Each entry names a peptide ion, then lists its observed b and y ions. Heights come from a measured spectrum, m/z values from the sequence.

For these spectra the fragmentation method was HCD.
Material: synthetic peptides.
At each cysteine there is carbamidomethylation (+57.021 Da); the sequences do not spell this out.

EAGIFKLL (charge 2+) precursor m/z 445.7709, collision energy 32
(132.1019,39) = y1
(201.0870,17) = b2
(245.1860,23) = y2
(258.1085,15) = b3
(317.2203,4) = y5++
(371.1925,4) = b4
(373.2809,48) = y3
(520.3494,100) = y4
(690.4549,20) = y6
(759.4399,4) = b7
(761.4920,4) = y7

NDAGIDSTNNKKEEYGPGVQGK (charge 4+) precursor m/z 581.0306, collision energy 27
(147.1128,5) = y1
(204.1343,4) = y2
(230.0771,46) = b2
(293.1714,10) = y6++
(301.1143,18) = b3
(321.6821,2) = y7++
(332.1928,4) = y3
(358.1357,3) = b4
(488.2827,4) = y5
(579.2918,13) = y16+++
(585.3355,13) = y6
(596.3038,2) = y11++
(617.6342,63) = y17+++
(642.3569,12) = y7
(655.3289,25) = y18+++
(674.3360,100) = y19+++
(698.0150,100) = y20+++
(717.3728,3) = y13++
(736.3574,31) = y21+++
(774.3943,3) = y14++
(805.4203,7) = y8
(824.9181,4) = y15++
(868.4341,10) = y16++
(917.4161,7) = b17++
(925.9476,23) = y17++

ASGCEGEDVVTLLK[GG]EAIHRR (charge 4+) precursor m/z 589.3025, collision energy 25
(159.0764,9) = b2
(261.1524,3) = y6+++
(417.2544,3) = y9+++
(450.9370,7) = y10+++
(483.9598,10) = y11+++
(505.1711,4) = b5
(512.2939,13) = y7++
(568.8360,25) = y8++
(617.3463,7) = y15+++
(625.3780,22) = y9++
(660.3605,4) = y16+++
(675.9019,100) = y10++
(713.7040,7) = y17+++
(725.4361,54) = y11++
(732.7112,11) = y18+++
(761.7219,6) = y19+++
(774.9703,4) = y12++
(781.4427,12) = y6
(806.2621,19) = b8
(832.4838,11) = y13++
(905.3306,21) = b9
(925.5157,16) = y15++
(990.0370,17) = y16++

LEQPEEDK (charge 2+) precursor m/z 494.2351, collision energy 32
(147.1128,14) = y1
(243.1339,48) = b2
(262.1397,19) = y2
(309.1425,8) = y5++
(371.1925,7) = b3
(373.1718,12) = y6++
(391.1823,12) = y3
(520.2249,12) = y4
(617.2777,100) = y5
(745.3363,18) = y6
(874.3788,20) = y7

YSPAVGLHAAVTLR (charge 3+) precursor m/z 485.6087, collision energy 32
(175.1190,23) = y1
(251.1026,37) = b2
(288.2030,3) = y2
(384.2298,56) = y7++
(389.2507,15) = y3
(440.7718,8) = y8++
(469.2825,39) = y9++
(488.3191,22) = y4
(518.8167,82) = y10++
(554.3353,94) = y11++
(559.3562,56) = y5
(602.8617,100) = y12++
(630.3933,86) = y6
(646.3777,17) = y13++
(767.4523,61) = y7
(880.5363,9) = y8
(937.5578,35) = y9
(1036.6262,9) = y10
(1107.6633,5) = y11

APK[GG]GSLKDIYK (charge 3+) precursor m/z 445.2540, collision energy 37
(147.1128,79) = y1
(169.0972,12) = b2
(310.1761,100) = y2
(333.6947,6) = y5++
(411.2350,21) = b3
(423.2602,27) = y3
(433.7527,2) = y7++
(456.2509,10) = b8++
(462.2635,5) = y8++
(468.2565,4) = b4
(538.2871,46) = y4
(583.3324,5) = y9++
(631.8588,6) = y10++
(666.3821,14) = y5
(668.3726,8) = b6
(779.4662,3) = y6
(796.4676,1) = b7
(866.4982,4) = y7
(911.4945,2) = b8
(923.5197,17) = y8
(1165.6576,2) = y9

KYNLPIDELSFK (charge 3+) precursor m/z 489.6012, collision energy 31
(136.0744,2) = imm. Y
(147.1128,12) = y1
(292.1656,2) = b2
(294.1812,22) = y2
(308.6763,3) = b5++
(381.2133,33) = y3
(406.2085,15) = b3
(474.7555,9) = y8++
(494.2973,23) = y4
(519.2925,100) = b4
(616.3453,28) = b5
(623.3399,19) = y5
(729.4294,5) = b6
(738.3668,82) = y6
(844.4564,5) = b7
(851.4509,18) = y7
(948.5037,5) = y8
(973.4989,3) = b8

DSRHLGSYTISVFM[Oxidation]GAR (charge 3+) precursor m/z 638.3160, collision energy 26
(175.1190,6) = y1
(299.1443,9) = y5++
(303.1775,8) = y3
(333.6695,7) = b6++
(348.6785,3) = y6++
(377.1855,14) = b7++
(392.1945,3) = y7++
(448.7366,4) = y8++
(450.2129,17) = y4
(458.7172,22) = b8++
(496.2263,6) = b4
(499.2604,1) = y9++
(509.2411,54) = b9++
(565.7831,19) = b10++
(597.2814,50) = y5
(609.3104,29) = b5
(658.8333,3) = b12++
(666.3318,3) = b6
(696.3497,26) = y6
(709.3608,1) = y13++
(732.3675,3) = b13++
(753.3638,8) = b7
(783.3818,100) = y7
(805.8852,3) = b14++
(869.9145,1) = b16++
(896.4658,25) = y8
(916.4272,12) = b8
(997.5135,14) = y9
(1017.4749,16) = b9
(1130.5588,5) = b10
(1217.5909,2) = b11
(1304.6304,1) = y12
(1316.6593,2) = b12

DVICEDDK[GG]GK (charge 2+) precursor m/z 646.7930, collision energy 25
(147.1128,2) = y1
(204.1343,7) = y2
(215.1026,43) = b2
(328.1867,18) = b3
(446.2722,8) = y3
(483.2033,26) = y7++
(488.2173,5) = b4
(539.7453,76) = y8++
(561.2991,5) = y4
(589.2795,4) = y9++
(676.3260,16) = y5
(805.3687,36) = y6
(847.3138,2) = b7
(965.3993,100) = y7
(1078.4834,30) = y8
(1089.4517,4) = b8

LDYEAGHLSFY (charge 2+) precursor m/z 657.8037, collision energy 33
(182.0812,94) = y1
(229.1183,100) = b2
(329.1496,45) = y2
(392.1816,21) = b3
(521.2242,7) = b4
(529.2657,9) = y4
(543.7482,5) = y9++
(649.2828,3) = b6
(666.3246,20) = y5
(723.3461,27) = y6
(786.3417,50) = b7
(794.3832,52) = y7
(899.4258,30) = b8
(923.4258,33) = y8
(986.4578,40) = b9
(1086.4891,37) = y9
(1133.5262,7) = b10
(1201.5160,26) = y10

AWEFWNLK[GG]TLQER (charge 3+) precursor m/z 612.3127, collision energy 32
(175.1190,15) = y1
(258.1237,56) = b2
(304.1616,11) = y2
(387.1663,10) = b3
(432.2201,25) = y3
(444.7485,10) = y6++
(501.2906,8) = y7++
(545.3042,30) = y4
(558.3120,11) = y8++
(646.3519,100) = y5
(651.3517,19) = y9++
(724.8859,7) = y10++
(789.4072,6) = y11++
(888.4897,53) = y6
(1001.5738,29) = y7
(1115.6167,33) = y8
(1301.6960,9) = y9